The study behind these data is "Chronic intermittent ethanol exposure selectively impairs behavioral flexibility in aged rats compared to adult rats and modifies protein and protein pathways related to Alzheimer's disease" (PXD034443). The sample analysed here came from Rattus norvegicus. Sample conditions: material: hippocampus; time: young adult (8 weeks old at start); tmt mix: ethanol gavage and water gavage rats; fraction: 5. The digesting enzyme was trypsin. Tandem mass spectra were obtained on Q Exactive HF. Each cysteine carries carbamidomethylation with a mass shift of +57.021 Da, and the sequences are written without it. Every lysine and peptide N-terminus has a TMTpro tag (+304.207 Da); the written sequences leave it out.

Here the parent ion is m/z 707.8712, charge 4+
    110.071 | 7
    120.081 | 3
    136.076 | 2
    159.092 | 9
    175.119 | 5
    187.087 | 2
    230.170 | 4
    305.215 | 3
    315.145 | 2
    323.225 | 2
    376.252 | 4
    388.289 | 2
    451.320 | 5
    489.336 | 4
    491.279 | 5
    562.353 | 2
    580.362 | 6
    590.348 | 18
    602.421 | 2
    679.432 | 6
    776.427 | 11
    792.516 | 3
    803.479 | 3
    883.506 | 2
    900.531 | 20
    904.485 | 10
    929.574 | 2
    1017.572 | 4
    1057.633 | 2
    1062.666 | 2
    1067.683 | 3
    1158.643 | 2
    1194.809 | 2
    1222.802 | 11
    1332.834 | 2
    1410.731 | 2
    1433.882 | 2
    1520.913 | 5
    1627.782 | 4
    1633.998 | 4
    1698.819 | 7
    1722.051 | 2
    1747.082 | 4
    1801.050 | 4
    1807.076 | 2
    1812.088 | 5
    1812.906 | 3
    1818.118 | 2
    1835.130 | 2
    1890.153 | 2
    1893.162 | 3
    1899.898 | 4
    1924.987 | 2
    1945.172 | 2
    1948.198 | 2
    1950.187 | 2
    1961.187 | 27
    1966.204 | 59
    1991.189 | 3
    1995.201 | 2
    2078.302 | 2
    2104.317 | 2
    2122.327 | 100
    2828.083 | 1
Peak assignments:
imm H: 110.071
imm W: 159.092
cleaved tag: 305.215
y1: 451.320
b2: 491.279
a3: 562.353
y2: 580.362
b3: 590.348
y3: 679.432
b4: 776.427
y4: 792.516
b5: 904.485
y5: 929.574
b6: 1017.572
y7: 1158.643
y9: 1410.731
y11: 1627.782
y12: 1698.819
b14: 1899.898
y14: 1924.987
Proposed peptide: GEVWQLLAGCHN(+0.98)NDHLVEK
Estimated confidence: 90%
Competing matches: n/a
Formula: C112[13C]14H196N30[15N]4O37S | Error: -0.5 ppm | Intensity explained: 26% | Cleavages seen: 14 of 18 | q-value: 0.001